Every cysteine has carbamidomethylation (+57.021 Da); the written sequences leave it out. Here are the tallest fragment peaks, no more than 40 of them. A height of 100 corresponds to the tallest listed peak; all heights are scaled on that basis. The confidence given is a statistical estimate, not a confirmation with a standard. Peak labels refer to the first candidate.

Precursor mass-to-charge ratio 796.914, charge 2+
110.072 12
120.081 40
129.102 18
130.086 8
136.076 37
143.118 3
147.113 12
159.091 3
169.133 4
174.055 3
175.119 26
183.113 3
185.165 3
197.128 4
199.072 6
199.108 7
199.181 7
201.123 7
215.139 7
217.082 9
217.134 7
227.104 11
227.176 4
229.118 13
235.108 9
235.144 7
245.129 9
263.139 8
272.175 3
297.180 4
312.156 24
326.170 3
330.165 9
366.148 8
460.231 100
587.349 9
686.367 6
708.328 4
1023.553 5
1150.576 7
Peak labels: y(1) +R at 175.119, y(5) at 708.328, y(9) at 1150.576, b(2) +DT at 217.082, b(3) +L at 330.165, y(3)-H2O at 460.231, b(2)-H2O at 199.072, b(3)-H2O at 312.156, Imm-W at 159.091
Sequence: DTLLTDLLTEW[Oxidation]TR
Reliability: outside chance, 30%
Precursor neutral mass: 1591.813 Da

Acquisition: Species listed for the study: Spodoptera frugiperda and Trichoplusia ni. Sample conditions: strain: Sf21; material: cells; extract: tryptic peptides, high pH reversed-phase prefractionated; method: MaxQuant Andromeda peak list, HCD FTMS. The peptides come from proteins digested with trypsin. Peaks come from MaxQuant's processed lists, in which most multiply charged fragments are given as 1+.